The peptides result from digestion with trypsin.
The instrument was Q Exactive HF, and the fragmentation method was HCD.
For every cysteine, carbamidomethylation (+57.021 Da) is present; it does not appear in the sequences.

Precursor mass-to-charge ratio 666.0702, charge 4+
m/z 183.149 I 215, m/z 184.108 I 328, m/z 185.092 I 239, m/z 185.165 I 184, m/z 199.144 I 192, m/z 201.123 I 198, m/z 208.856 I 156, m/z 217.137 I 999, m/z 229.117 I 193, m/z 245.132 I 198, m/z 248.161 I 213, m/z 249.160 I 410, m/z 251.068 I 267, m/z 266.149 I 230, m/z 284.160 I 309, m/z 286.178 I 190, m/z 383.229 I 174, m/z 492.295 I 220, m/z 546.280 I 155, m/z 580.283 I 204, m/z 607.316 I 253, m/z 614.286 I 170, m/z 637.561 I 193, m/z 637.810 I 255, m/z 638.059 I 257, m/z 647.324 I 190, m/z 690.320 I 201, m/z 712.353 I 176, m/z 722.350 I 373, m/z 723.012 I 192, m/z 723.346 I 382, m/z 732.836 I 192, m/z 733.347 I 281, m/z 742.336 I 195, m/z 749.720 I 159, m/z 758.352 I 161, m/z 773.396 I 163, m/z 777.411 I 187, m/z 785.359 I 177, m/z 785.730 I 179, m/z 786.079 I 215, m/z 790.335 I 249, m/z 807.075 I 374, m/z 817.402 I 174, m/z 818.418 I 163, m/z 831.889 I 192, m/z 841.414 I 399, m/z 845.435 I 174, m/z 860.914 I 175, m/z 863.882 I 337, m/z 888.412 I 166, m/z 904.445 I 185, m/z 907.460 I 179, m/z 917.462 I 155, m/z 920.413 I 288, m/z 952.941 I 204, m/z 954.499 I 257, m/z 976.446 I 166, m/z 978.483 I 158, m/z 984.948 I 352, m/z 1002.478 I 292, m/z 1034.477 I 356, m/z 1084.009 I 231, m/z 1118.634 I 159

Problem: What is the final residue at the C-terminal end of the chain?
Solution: Arginine (R).

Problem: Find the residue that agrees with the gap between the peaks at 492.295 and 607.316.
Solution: The spacing of 115.021 matches aspartate (D), whose residue mass is 115.027.

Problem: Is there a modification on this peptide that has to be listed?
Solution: Yes. To report: oxidation on M16.

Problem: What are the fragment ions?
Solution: {"492.30": "y4", "607.32": "y5", "722.35": "y6", "907.46": "y8", "732.84": "y13²⁺", "790.34": "y14²⁺", "863.88": "y15²⁺", "920.41": "y16²⁺", "984.95": "y17²⁺", "1034.48": "y18²⁺", "1084.01": "y19²⁺", "723.01": "y19³⁺", "817.40": "y22³⁺", "637.56": "y23⁴⁺", "647.32": "b18³⁺", "758.35": "y14-CH4SO²⁺", "952.94": "y17-CH4SO²⁺", "976.45": "y17-NH3²⁺", "1002.48": "y18-CH4SO²⁺", "184.11": "a2", "266.15": "int(PSV-H2O)", "284.16": "int(PSV)", "286.18": "int(SVV)", "383.23": "int(PSVV)", "637.81": "y23⁴⁺ iso1", "638.06": "y23⁴⁺ iso2", "723.35": "y19³⁺ iso1"}

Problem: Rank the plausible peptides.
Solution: NPPSVVVELFDHDTGM[+15.9949]GKDDFLGR
Probability: 99%